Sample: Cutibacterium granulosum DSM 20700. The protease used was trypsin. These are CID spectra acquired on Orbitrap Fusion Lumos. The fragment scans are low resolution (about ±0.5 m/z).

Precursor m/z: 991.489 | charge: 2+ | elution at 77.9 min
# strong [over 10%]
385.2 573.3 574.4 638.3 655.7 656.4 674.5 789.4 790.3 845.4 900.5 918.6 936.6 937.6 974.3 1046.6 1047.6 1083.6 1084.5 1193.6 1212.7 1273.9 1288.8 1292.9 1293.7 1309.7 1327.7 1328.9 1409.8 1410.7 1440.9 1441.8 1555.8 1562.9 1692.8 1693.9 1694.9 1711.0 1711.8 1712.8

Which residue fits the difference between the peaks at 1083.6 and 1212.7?
They sit 129.1 apart, and that matches glutamate (E) (residue mass 129.0).

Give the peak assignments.
385.2 -> y3; 573.3 -> y5; 574.4 -> y5 isotope; 638.3 -> b6-NH3; 674.5 -> y6; 789.4 -> y7; 790.3 -> y7 isotope; 918.6 -> y8-H2O; 936.6 -> y8; 937.6 -> y8 isotope; 1046.6 -> b9; 1083.6 -> y9; 1193.6 -> b10; 1212.7 -> y10; 1309.7 -> y11-H2O; 1327.7 -> y11; 1409.8 -> b12; 1410.7 -> b12 isotope; 1440.9 -> y12; 1441.8 -> y12 isotope; 1692.8 -> b15-H2O; 1693.9 -> b15-NH3; 1694.9 -> b15-NH3 isotope; 1711.0 -> b15

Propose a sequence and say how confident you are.
* GVWAQLDEFFDTSTLPR: 0.99

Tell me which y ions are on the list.
y3, y5, y6, y7, y8, y9, y10, y11 and y12.

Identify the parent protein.
DNA polymerase III subunit epsilon (L860_04350, A0A9X5LVI1), residues 105 to 121.

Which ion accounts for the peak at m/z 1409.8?
The identity of the m/z 1409.8 peak is b12: the first 12 residues (GVWAQLDEFFDT), charge 1+.